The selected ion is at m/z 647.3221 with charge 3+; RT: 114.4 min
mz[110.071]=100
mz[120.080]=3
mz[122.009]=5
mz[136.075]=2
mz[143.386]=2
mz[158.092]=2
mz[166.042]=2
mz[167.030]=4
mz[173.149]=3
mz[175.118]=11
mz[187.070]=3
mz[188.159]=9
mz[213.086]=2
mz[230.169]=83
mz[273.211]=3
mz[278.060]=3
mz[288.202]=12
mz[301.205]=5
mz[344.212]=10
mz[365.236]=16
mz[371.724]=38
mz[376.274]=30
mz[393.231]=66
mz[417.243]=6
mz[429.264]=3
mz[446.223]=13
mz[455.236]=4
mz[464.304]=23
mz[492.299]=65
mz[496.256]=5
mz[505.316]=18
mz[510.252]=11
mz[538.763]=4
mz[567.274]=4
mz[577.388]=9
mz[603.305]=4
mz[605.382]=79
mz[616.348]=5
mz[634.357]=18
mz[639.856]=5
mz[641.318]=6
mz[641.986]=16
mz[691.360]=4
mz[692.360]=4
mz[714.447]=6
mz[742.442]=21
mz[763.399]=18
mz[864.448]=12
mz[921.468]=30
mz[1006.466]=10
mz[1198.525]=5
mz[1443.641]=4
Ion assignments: 110.071 (imm. H) | 136.075 (imm. Y) | 230.169 (whole tag) | 278.060 (internal C[Methylthio]Q) | 365.236 (a1) | 371.724 (b4²⁺) | 376.274 (y1) | 393.231 (b1) | 446.223 (b5²⁺) | 464.304 (a2) | 492.299 (b2) | 505.316 (y2) | 510.252 (b6²⁺) | 538.763 (b7²⁺) | 577.388 (a3) | 605.382 (b3) | 616.348 (y3-H2O) | 634.357 (y3) | 641.318 (precursor-H2O³⁺) | 714.447 (a4) | 742.442 (b4) | 763.399 (y4) | 864.448 (y5) | 921.468 (y6) | 1198.525 (y8)
Interpretation: [TMT6plex]-YVLHC[Methylthio]QGTEEEK[TMT6plex] (confidence 99%)
Modified residues: a TMT 6/10/11-plex tag on the N-terminus, methylthio (MMTS) blocking on C5 and a TMT 6/10/11-plex tag on K12
Elemental formula: C78[13C]8H136N18[15N]2O26S2
Monoisotopic mass: 1938.9585 Da
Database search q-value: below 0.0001

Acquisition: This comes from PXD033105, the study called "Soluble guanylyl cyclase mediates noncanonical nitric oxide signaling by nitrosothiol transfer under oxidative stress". Species listed for the study: Mus musculus and Rattus norvegicus. Proteins digested with trypsin, TMT 10-plex labelled, pooled, high-pH RP fractionated; biotinylated (formerly S-nitrosated) peptides enriched by avidin affinity; nano-LC C18 on Orbitrap, data-dependent CID MS/MS. The peptides result from digestion with trypsin. The peptides were measured on Q Exactive HF.